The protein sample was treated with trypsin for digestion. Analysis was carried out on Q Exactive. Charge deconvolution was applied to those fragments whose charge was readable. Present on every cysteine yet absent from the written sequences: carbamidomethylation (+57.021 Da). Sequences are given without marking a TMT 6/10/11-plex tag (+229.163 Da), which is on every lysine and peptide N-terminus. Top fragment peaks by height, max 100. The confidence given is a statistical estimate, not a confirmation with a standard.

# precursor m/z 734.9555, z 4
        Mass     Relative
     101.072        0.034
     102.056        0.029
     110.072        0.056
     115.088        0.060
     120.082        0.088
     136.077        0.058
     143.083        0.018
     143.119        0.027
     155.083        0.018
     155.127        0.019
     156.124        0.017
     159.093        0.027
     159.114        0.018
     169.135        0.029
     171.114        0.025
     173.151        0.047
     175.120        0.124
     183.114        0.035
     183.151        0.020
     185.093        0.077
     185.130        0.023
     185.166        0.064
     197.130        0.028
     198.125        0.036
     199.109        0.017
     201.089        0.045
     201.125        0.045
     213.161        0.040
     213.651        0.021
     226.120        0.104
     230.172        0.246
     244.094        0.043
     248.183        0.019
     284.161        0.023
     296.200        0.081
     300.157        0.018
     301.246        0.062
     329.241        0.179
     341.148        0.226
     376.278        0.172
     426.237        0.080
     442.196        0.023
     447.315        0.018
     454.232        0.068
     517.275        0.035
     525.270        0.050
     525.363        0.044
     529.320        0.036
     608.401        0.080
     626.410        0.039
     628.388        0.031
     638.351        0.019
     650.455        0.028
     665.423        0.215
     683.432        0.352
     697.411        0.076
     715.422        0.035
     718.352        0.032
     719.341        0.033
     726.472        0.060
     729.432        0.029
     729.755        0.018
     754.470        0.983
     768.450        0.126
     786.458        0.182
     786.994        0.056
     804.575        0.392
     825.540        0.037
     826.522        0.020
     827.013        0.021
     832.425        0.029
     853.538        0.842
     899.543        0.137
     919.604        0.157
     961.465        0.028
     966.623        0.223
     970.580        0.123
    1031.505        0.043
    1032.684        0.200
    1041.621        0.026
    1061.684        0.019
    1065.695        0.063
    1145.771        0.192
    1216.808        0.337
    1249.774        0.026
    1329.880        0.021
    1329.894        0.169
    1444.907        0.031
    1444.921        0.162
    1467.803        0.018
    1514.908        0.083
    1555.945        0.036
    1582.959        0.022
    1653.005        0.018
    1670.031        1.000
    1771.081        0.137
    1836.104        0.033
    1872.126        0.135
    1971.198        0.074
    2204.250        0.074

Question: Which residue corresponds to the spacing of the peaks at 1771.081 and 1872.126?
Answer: Gap 101.045: threonine (T), residue mass 101.048.

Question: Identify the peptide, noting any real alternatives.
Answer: VPVTGAVIVTTPQDIALLDAKK (prob. 99%)

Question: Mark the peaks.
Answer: 1670.031 [y11], 754.470 [b6], 853.538 [b7], 804.575 [y3], 683.432 [b5], 1216.808 [y7], 230.172 [whole tag], 341.148 [PQD internal], 966.623 [b8], 665.423 [b5-H2O], 1032.684 [y5], 1145.771 [y6], 329.241 [b1], 376.278 [y1], 919.604 [y4], 1771.081 [y12], 1872.126 [y13], 226.120 [PQ internal], 608.401 [b4-H2O], 426.237 [PVTGA internal], 1971.198 [y14], 454.232 [PQDI internal], 185.166 [VI-CO internal], 1065.695 [b9], 301.246 [a1], 726.472 [a6], 786.994 [y10²⁺], 525.270 [PQDIA internal], 201.125 [VT internal], 525.363 [b3], 244.094 [QD internal], 213.161 [VI internal], 626.410 [b4], 825.540 [a7], 198.125 [PQ-CO internal], 1555.945 [y10-NH3], 183.114 [VT-H2O internal], 101.072 [imm(Q)], 169.135 [PV-CO internal], 197.130 [PV internal], 143.119 [AV-CO internal], 1249.774 [b11-H2O], 171.114 [AV internal], 442.196 [TPQD internal], 185.130 [IA internal], 827.013 [y11-NH3²⁺], 826.522 [y11-H2O²⁺], 638.351 [PQDIAL internal], 1653.005 [y11-NH3], 300.157 [TTP internal], 199.109 [TP internal]